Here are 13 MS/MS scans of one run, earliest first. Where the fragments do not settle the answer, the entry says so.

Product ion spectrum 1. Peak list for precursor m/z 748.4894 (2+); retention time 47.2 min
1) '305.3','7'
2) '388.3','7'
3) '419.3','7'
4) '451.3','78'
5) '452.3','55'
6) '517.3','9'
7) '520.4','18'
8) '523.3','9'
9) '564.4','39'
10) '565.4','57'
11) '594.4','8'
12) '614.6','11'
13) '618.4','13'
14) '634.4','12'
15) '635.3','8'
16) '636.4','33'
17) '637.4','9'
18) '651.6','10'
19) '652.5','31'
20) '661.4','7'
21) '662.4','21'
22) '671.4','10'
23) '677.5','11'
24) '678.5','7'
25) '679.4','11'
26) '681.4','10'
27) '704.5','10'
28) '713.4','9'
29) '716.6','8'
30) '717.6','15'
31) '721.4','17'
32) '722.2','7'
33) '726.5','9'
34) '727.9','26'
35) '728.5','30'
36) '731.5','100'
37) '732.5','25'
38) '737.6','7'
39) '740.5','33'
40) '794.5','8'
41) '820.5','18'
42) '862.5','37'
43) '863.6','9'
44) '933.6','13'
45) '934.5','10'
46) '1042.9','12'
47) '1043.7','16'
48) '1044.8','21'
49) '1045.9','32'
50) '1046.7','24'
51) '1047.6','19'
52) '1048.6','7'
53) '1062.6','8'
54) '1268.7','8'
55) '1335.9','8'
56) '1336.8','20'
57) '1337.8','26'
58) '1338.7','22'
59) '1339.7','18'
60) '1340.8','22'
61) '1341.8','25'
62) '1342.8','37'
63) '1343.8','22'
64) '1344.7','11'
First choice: (tmtpro)-LGTVGLSIK(tmtpro)
Match confidence: 65%
Matched peaks:
  451.3 y(1)
  564.4 y(2)
  634.4 y(3)-NH3
  651.6 y(3)
  1045.9 b(8)
  1046.7 b(8) isotope

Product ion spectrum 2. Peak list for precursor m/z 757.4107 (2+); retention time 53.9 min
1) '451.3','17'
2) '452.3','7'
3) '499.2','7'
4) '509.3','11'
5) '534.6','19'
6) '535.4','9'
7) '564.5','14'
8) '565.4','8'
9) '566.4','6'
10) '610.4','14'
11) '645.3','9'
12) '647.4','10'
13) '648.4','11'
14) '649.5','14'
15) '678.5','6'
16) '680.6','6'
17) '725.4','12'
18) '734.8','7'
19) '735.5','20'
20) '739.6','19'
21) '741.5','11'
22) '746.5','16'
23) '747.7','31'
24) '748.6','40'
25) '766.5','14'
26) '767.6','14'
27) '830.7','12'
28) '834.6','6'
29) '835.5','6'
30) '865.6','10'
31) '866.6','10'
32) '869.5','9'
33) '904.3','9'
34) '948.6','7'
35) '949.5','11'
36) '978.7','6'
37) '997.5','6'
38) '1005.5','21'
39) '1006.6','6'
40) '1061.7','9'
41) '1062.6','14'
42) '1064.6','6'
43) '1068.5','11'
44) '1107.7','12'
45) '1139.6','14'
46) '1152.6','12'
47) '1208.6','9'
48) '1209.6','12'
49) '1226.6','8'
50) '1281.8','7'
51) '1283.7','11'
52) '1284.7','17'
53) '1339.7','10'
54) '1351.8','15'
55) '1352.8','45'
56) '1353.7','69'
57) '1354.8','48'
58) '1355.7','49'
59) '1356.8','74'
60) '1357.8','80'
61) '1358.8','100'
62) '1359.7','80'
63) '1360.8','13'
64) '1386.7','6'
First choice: (tmtpro)-GFTMQQAASLR
Match confidence: 90%
Mods: a TMTpro tag on the N-terminus; Formula: C59[13C]7H109N17[15N]2O19S; Calculated monoisotopic mass: 1512.8043 Da; Species: Homo sapiens
Matched peaks:
  499.2 y(5)-H2O
  509.3 b(2)
  610.4 b(3)
  645.3 y(6)
  741.5 b(4)
  748.6 p-H2O 2+
  869.5 b(5)
  904.3 y(8)
  997.5 b(6)
  1005.5 y(9)
  1006.6 y(9) isotope
  1068.5 b(7)
  1139.6 b(8)
  1152.6 y(10)
  1208.6 b(9)-H2O
  1209.6 b(9)-NH3
  1226.6 b(9)
  1339.7 b(10)

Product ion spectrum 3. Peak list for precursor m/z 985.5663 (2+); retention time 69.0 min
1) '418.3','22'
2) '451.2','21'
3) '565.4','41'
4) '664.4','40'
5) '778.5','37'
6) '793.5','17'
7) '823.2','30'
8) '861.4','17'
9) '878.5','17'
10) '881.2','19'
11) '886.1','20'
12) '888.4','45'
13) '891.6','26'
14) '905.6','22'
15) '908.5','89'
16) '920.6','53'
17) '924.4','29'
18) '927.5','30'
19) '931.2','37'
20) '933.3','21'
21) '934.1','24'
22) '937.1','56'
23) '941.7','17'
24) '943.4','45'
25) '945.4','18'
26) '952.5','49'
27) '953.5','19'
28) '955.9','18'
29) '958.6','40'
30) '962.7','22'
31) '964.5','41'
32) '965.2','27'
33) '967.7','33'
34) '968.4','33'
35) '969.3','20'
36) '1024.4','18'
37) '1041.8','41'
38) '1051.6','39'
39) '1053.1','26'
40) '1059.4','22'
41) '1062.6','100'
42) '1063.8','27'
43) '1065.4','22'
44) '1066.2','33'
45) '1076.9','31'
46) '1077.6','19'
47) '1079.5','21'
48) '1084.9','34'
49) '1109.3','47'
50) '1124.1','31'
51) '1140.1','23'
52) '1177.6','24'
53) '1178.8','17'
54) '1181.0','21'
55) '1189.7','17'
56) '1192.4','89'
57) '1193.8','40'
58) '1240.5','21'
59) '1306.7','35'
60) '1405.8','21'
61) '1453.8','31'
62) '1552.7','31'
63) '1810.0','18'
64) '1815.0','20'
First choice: (tmtpro)-IVFEDGNINVNK(tmtpro)
Match confidence: 99%
Mods: a TMTpro tag on the N-terminus and a TMTpro tag on K12; Formula: C76[13C]14H146N18[15N]4O26; Calculated monoisotopic mass: 1969.1130 Da; Species: Homo sapiens
Matched peaks:
  418.3 b(1)
  451.2 y(1)
  565.4 y(2)
  664.4 y(3) or b(3)
  778.5 y(4)
  793.5 b(4)
  891.6 y(5)
  908.5 b(5)
  1062.6 y(7)
  1063.8 y(7) isotope
  1079.5 b(7)
  1177.6 y(8)
  1306.7 y(9)
  1405.8 b(10)
  1453.8 y(10)
  1552.7 y(11)

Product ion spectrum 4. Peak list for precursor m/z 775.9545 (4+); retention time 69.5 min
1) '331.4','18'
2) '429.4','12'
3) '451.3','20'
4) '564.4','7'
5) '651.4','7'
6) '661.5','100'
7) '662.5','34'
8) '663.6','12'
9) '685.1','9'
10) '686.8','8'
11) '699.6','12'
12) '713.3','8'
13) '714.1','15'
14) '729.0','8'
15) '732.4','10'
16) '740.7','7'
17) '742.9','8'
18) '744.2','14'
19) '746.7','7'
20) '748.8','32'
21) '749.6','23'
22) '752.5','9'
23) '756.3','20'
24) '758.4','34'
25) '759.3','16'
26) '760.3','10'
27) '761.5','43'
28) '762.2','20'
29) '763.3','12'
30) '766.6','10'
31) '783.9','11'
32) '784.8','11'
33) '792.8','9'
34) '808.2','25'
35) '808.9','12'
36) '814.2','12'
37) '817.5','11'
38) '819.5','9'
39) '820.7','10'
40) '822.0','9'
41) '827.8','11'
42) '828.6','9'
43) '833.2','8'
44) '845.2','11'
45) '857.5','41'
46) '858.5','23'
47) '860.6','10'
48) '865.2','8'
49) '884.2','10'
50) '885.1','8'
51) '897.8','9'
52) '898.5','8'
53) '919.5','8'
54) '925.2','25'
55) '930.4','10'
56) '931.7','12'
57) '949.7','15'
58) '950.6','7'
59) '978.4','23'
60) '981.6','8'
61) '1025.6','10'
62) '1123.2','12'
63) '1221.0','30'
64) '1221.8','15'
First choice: (tmtpro)-GEGPIVPAPVK(tmtpro)DEGPMVSAPIK(tmtpro)
Match confidence: 99%
Mods: a TMTpro tag on the N-terminus, a TMTpro tag on K11 and a TMTpro tag on K22; Formula: C122[13C]21H237N27[15N]6O39S; Calculated monoisotopic mass: 3099.7824 Da; Species: Homo sapiens
Matched peaks:
  331.4 y(3) 2+
  451.3 y(1)
  564.4 y(2)
  661.5 y(3)
  662.5 y(3) isotope
  732.4 y(4)
  748.8 y(16) 3+
  758.4 b(5)
  759.3 b(5) isotope
  819.5 y(5)
  827.8 b(11) 2+
  857.5 b(6)
  858.5 b(6) isotope
  949.7 b(13) 2+
  978.4 b(14) 2+
  1025.6 b(8)
  1221.0 b(19) 2+

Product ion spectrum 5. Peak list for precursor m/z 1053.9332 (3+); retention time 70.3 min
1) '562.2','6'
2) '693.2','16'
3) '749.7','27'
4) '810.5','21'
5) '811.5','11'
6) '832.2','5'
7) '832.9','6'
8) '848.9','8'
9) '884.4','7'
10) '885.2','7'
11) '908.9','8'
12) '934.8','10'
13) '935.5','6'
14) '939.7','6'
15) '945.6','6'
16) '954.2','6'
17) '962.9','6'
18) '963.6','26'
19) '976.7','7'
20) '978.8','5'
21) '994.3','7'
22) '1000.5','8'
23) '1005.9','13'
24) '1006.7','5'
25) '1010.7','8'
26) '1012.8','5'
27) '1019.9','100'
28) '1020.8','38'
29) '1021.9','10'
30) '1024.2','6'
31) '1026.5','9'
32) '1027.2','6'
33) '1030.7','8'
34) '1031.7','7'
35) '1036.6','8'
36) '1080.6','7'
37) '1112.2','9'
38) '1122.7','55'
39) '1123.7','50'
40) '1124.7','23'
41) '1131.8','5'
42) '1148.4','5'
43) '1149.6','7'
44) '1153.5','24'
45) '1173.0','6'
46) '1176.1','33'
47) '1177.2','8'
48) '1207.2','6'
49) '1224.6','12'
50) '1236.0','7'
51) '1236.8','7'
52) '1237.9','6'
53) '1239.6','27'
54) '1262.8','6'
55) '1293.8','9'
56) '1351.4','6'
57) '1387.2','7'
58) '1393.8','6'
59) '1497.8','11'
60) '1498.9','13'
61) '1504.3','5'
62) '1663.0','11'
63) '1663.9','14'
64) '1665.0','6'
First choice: (tmtpro)-RPASTAGLPTAGLPTATGLPSGAPPGVATIR
Match confidence: 90%
Mods: a TMTpro tag on the N-terminus; Formula: C133[13C]7H236N38[15N]2O42; Calculated monoisotopic mass: 3158.7736 Da; Species: Homo sapiens
Matched peaks:
  693.2 b(12) 2+
  749.7 b(13) 2+
  810.5 y(8)
  811.5 y(8) isotope
  832.2 y(18) 2+
  934.8 b(17) 2+
  945.6 b(7)
  954.2 b(18)-H2O 2+
  1010.7 b(19)-H2O 2+
  1019.9 b(19) 2+
  1122.7 y(12)
  1176.1 b(23) 2+
  1224.6 b(24) 2+
  1239.6 b(10)-NH3
  1393.8 y(15)
  1497.8 b(13)
  1498.9 b(13) isotope
  1663.0 y(18)

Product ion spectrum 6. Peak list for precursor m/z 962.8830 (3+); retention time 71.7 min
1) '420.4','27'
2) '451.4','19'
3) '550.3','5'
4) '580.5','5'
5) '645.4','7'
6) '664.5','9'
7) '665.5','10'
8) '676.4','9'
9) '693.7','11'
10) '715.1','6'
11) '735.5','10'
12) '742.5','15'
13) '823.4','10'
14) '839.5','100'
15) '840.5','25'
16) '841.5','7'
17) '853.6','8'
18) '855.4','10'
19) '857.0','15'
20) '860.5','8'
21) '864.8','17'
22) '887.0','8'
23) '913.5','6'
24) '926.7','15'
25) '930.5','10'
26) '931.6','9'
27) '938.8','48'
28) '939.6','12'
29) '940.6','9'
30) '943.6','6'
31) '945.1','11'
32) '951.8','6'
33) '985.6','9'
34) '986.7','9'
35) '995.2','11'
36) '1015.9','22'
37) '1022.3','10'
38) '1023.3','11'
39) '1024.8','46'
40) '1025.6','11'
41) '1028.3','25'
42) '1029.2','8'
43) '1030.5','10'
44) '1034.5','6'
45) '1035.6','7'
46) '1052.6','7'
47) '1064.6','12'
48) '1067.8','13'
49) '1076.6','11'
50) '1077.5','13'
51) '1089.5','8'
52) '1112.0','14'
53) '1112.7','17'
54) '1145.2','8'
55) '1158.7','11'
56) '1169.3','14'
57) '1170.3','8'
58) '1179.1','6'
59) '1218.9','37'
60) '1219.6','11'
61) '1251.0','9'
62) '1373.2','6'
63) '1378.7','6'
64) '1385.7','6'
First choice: (tmtpro)-INSQLVAQQVAQQYATPPPPK(tmtpro)
Match confidence: 90%
Mods: a TMTpro tag on the N-terminus and a TMTpro tag on K21; Formula: C118[13C]14H214N30[15N]4O37; Calculated monoisotopic mass: 2885.6260 Da; Species: Homo sapiens
Matched peaks:
  420.4 y(5) 2+
  451.4 y(1)
  645.4 y(3)
  693.7 b(10) 2+
  742.5 y(4)
  839.5 y(5)
  840.5 y(5) isotope
  857.0 b(13) 2+
  860.5 b(5)
  938.8 b(14) 2+
  1024.8 b(16) 2+
  1030.5 b(7)
  1112.7 b(18)-H2O 2+
  1158.7 b(8)
  1169.3 y(19)-H2O 2+
  1218.9 b(20) 2+
  1385.7 b(10)

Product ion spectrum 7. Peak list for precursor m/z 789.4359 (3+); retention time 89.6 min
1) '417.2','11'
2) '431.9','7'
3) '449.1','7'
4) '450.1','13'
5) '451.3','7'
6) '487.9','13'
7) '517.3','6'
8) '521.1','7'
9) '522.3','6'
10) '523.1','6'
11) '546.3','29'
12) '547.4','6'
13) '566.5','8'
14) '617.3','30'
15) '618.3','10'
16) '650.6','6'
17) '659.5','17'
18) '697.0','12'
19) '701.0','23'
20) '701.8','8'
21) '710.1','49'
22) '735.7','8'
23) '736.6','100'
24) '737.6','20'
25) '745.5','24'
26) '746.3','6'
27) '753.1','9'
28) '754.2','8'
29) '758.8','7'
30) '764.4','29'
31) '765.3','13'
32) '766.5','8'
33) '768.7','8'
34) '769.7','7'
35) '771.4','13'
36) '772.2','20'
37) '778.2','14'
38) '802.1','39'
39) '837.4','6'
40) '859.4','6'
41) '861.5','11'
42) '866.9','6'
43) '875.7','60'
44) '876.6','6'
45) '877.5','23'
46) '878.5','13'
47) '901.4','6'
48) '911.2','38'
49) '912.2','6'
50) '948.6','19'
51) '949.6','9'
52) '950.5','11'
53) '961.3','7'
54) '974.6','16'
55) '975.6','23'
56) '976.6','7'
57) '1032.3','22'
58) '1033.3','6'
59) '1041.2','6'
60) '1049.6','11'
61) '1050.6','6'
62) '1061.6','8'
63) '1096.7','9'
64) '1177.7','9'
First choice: (tmtpro)-VLSEQLSQQTALFAEIER
Match confidence: 99%
Mods: a TMTpro tag on the N-terminus; Formula: C98[13C]7H173N25[15N]2O34; Calculated monoisotopic mass: 2365.2814 Da; Species: Homo sapiens
Matched peaks:
  417.2 y(3)
  517.3 b(2)
  546.3 y(4)
  547.4 y(4) isotope
  617.3 y(5)
  618.3 y(5) isotope
  659.5 b(9) 2+
  697.0 y(12) 2+
  701.0 b(10)-H2O 2+
  710.1 b(10) 2+
  736.6 b(11)-H2O 2+
  745.5 b(11) 2+
  764.4 y(6)
  765.3 y(6) isotope
  802.1 b(12) 2+
  859.4 y(7)-H2O
  861.5 b(5)
  875.7 b(13) 2+
  877.5 y(7)
  878.5 y(7) isotope
  911.2 b(14) 2+
  948.6 y(8)
  949.6 y(8) isotope
  974.6 b(6)
  975.6 b(15) 2+
  1032.3 b(16) 2+
  1049.6 y(9)
  1050.6 y(9) isotope
  1061.6 b(7)
  1096.7 b(17) 2+
  1177.7 y(10)

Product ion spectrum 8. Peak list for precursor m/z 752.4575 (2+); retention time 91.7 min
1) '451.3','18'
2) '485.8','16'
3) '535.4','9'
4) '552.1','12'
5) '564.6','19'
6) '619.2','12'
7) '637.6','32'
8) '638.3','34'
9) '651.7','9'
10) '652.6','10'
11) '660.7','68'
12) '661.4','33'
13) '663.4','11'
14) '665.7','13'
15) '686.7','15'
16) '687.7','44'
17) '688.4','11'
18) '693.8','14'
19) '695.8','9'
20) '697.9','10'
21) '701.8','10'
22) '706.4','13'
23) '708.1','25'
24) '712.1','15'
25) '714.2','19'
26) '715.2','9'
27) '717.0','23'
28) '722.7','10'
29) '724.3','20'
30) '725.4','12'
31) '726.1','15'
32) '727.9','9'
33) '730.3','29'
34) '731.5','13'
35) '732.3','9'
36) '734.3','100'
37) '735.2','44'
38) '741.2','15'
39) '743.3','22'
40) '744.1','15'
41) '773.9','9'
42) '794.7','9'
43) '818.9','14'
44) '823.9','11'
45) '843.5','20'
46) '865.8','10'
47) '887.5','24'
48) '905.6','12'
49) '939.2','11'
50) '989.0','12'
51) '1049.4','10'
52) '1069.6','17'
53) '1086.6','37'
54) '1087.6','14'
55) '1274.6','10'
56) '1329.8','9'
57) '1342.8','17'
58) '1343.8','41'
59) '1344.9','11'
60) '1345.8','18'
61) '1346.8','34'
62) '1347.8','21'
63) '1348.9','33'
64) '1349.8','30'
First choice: (tmtpro)-INEIITVLER
Match confidence: 99%
Mods: a TMTpro tag on the N-terminus; Formula: C61[13C]7H119N15[15N]2O20; Calculated monoisotopic mass: 1502.8993 Da; Species: Homo sapiens
Matched peaks:
  661.4 b(3)
  730.3 y(6)
  731.5 y(6) isotope
  743.3 p-H2O 2+
  843.5 y(7)
  887.5 b(5)
  1069.6 b(7)-H2O
  1086.6 y(9)
  1329.8 b(9)

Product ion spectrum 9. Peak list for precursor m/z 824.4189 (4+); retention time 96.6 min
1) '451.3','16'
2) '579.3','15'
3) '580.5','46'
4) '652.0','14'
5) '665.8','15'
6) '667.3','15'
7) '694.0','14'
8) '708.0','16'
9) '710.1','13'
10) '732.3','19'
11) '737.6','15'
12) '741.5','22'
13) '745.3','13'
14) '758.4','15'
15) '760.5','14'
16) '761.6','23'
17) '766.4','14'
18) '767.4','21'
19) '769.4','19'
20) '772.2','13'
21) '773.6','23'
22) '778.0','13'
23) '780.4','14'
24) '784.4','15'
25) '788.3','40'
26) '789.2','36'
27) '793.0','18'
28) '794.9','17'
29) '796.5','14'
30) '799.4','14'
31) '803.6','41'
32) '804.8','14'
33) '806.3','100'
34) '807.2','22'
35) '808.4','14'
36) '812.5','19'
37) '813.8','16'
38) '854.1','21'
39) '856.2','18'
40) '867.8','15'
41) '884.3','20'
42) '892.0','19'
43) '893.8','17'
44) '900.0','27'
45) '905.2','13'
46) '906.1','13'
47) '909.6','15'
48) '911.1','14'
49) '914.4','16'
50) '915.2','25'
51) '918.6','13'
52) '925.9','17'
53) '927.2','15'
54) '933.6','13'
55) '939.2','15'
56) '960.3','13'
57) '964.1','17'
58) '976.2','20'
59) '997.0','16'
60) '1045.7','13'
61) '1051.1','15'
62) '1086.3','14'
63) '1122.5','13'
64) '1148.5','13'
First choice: (tmtpro)-NFAM(ox)IGLGC(cam)GEGGEIIVTDMDTIEK(tmtpro)
Match confidence: 70%
Could also be: (tmtpro)-NFAMIGLGC(cam)GEGGEIIVTDM(ox)DTIEK(tmtpro) - 20%
Species: Homo sapiens
Matched peaks under the best match:
  451.3 y(1)
  580.5 y(2)
  766.4 b(4)-H2O
  784.4 b(4)
  793.0 b(13) 2+
  856.2 y(12) 2+
  909.6 y(5)
  1086.3 y(17) 2+

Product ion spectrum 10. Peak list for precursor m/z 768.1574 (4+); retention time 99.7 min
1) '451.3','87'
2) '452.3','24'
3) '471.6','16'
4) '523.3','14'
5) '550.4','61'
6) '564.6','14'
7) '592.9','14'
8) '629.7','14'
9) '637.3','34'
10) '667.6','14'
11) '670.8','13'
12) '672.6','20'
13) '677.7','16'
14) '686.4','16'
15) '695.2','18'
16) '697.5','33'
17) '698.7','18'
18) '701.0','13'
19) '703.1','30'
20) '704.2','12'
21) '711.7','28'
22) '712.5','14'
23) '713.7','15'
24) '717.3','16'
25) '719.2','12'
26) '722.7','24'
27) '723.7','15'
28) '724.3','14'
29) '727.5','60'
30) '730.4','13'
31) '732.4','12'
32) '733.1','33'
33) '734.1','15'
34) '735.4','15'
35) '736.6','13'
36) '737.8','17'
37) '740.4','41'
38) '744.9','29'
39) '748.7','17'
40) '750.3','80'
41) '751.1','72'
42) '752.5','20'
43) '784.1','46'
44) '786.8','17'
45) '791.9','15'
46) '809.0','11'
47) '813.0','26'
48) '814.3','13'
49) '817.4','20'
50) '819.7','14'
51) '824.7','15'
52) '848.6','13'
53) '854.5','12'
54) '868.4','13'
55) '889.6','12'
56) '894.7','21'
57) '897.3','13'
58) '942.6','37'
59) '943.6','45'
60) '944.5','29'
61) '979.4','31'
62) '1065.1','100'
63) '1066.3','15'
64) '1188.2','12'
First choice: (tmtpro)-AFYQQPDADIIGYVASEEAFVK(tmtpro)
Match confidence: 99%
Mods: a TMTpro tag on the N-terminus and a TMTpro tag on K22; Formula: C130[13C]14H215N27[15N]4O42; Calculated monoisotopic mass: 3068.5992 Da; Species: Homo sapiens
Matched peaks:
  451.3 y(1)
  452.3 y(1) isotope
  523.3 b(2)
  550.4 y(2)
  686.4 b(3)
  697.5 y(3)
  698.7 y(3) isotope
  752.5 y(11) 2+
  784.1 b(11) 2+
  809.0 y(12) 2+
  814.3 b(4)
  942.6 b(5)
  943.6 b(14) 2+
  979.4 b(15) 2+

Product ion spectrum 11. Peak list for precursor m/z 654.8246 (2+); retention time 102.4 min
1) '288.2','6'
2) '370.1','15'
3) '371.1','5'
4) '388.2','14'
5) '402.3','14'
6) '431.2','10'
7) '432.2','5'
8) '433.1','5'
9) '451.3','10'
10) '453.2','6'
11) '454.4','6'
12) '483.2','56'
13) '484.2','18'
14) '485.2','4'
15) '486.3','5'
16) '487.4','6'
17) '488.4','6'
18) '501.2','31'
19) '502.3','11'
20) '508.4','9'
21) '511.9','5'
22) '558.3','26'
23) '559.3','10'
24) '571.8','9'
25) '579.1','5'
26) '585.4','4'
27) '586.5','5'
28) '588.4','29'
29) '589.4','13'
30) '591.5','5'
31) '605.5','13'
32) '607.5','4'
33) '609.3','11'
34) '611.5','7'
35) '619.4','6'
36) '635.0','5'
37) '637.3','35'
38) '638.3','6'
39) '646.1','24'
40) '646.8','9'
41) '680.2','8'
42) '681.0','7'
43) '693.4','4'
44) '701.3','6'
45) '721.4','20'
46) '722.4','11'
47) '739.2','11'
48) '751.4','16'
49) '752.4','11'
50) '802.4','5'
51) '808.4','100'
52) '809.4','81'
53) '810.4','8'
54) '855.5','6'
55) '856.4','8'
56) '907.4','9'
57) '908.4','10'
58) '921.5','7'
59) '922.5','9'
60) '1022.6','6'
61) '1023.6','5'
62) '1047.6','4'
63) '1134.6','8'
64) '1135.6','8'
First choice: (ac)-PM(ox)TLGYWNIR
Match confidence: 99%
Mods: acetylation on the N-terminus and oxidation on M2; Formula: C60H89N15O16S; Calculated monoisotopic mass: 1307.6332 Da; Species: Homo sapiens
Matched peaks:
  288.2 y(2)
  370.1 b(3)-H2O
  388.2 b(3)
  402.3 y(3)
  483.2 b(4)-H2O
  484.2 b(4)-H2O isotope
  501.2 b(4)
  502.3 b(4) isotope
  511.9 y(8) 2+
  558.3 b(5)
  559.3 b(5) isotope
  585.4 y(9) 2+
  588.4 y(4)
  589.4 y(4) isotope
  646.1 p-H2O 2+
  693.4 a(6)
  721.4 b(6)
  722.4 b(6) isotope
  751.4 y(5)
  808.4 y(6)
  907.4 b(7)
  921.5 y(7)
  1022.6 y(8)
  1134.6 b(9)

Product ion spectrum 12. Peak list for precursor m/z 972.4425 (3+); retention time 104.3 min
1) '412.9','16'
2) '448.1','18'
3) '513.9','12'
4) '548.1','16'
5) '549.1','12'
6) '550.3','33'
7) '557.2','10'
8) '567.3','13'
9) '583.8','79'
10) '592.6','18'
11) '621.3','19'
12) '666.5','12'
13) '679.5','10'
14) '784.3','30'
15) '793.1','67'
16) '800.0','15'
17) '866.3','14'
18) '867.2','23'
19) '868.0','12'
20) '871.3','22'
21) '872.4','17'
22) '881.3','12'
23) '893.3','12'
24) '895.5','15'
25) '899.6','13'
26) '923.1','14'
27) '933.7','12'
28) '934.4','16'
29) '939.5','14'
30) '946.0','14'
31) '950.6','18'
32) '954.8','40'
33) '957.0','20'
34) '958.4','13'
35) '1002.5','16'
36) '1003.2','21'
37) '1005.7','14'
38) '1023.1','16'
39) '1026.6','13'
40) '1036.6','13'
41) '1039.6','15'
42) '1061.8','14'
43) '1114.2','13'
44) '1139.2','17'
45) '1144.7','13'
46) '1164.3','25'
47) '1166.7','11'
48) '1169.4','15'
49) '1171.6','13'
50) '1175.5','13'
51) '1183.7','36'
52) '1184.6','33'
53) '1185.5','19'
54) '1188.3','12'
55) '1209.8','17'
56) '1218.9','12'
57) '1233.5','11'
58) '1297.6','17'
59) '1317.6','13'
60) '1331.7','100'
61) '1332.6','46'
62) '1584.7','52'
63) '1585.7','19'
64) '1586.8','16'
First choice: (tmtpro)-MMQEAMSAFPGIDEAMSYAEVM(ox)R
Match confidence: 99%
Mods: a TMTpro tag on the N-terminus and oxidation on M22; Formula: C117[13C]7H196N28[15N]2O40S5; Calculated monoisotopic mass: 2914.3004 Da; Species: Homo sapiens
Matched peaks:
  550.3 y(4)
  567.3 b(2)
  621.3 y(5)
  784.3 y(6)
  793.1 y(14) 2+
  800.0 b(12) 2+
  866.3 y(15) 2+
  871.3 y(7)
  895.5 b(5)
  1002.5 y(8)
  1023.1 b(16) 2+
  1026.6 b(6)
  1139.2 b(18)-H2O 2+
  1183.7 b(19) 2+
  1297.6 b(21) 2+
  1317.6 y(11)
  1331.7 b(9)
  1332.6 b(9) isotope
  1584.7 y(14)
  1585.7 y(14) isotope

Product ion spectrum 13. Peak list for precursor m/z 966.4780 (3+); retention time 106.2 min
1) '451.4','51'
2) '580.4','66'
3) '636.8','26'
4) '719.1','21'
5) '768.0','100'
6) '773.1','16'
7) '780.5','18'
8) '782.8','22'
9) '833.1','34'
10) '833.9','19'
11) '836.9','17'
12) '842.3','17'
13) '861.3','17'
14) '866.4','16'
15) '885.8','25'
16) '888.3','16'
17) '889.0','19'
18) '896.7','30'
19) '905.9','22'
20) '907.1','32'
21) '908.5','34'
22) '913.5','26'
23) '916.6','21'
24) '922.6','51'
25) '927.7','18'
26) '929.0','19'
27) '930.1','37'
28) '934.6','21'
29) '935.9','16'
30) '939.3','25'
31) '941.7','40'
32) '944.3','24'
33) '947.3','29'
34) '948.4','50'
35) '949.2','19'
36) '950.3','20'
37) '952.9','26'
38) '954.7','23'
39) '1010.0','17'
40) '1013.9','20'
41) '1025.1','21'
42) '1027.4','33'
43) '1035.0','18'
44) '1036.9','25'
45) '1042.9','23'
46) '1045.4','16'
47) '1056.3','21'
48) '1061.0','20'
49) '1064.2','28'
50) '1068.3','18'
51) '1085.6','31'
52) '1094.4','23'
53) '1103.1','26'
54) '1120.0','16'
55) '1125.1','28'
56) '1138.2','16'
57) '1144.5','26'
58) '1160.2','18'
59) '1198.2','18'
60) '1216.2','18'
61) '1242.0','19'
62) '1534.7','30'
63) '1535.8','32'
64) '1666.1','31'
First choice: (tmtpro)-SFDDGLGFEYVMFYNDIEK(tmtpro)
Match confidence: 90%
Mods: a TMTpro tag on the N-terminus and a TMTpro tag on K19; Formula: C122[13C]14H195N23[15N]4O40S; Calculated monoisotopic mass: 2896.4126 Da; Species: Homo sapiens
Matched peaks:
  451.4 y(1)
  580.4 y(2)
  636.8 b(9) 2+
  768.0 b(11) 2+
  907.1 b(13) 2+
  922.6 y(5)
  1045.4 b(15) 2+
  1085.6 y(6)
  1103.1 b(16) 2+
  1534.7 b(11)
  1535.8 b(11) isotope

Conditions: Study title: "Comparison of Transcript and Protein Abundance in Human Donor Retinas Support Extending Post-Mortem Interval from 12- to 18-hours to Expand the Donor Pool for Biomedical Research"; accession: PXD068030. Material from Homo sapiens was analysed. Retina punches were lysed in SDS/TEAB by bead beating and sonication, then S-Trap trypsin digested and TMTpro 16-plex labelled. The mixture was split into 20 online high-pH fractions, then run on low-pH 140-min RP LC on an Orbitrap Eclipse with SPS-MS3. Conditions of this sample: material: retina (macular punch inferior to fovea); mixed in multiplex: post-mortem interval 12 h and 18 h, 7 donors; fraction: high pH fraction 28% acetonitrile. For digestion, trypsin was used. The spectra come from Orbitrap Eclipse, and fragmentation was by CID. Fragment tolerance: 0.5 m/z.